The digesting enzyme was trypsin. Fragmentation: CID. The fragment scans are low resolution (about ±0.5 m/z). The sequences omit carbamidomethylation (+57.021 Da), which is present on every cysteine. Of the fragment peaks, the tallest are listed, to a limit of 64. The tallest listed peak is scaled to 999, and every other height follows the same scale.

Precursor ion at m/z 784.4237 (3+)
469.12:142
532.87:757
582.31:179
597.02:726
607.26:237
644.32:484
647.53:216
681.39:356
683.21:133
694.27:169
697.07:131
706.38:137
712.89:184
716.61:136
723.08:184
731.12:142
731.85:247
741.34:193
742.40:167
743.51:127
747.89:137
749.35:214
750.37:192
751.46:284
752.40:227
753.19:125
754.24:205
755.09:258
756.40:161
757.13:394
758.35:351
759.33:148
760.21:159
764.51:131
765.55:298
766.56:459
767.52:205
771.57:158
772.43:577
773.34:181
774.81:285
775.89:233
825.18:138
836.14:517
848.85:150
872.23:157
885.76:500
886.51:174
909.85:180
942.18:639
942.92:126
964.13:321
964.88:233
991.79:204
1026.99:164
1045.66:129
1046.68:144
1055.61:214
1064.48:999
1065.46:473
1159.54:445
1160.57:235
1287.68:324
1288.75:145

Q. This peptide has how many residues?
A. 22 residues long.

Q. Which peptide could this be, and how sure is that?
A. GALGAVLVYDVTKPTTFENISR
Confidence: 99%

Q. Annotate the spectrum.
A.
y9 1064.48
y9^2 532.87
y10^2 597.02
y11^2 647.53
y12^2 697.07
y14^2 836.14
y15^2 885.76
y16^2 942.18
y17^2 991.79
y18^2 1026.99
y19^2 1055.61
b7 582.31
b8 681.39
b12 1159.54
b13 1287.68
b13^2 644.32
b20^2 1045.66
y9 13C 1065.46
b12 13C 1160.57
b13 13C 1288.75

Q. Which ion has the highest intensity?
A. Ion y9 is the peak at m/z 1064.48: the last 9 residues (PTTFENISR), charge 1+.

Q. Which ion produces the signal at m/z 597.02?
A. It is y10^2 at m/z 597.02: the last 10 residues (KPTTFENISR), charge 2+.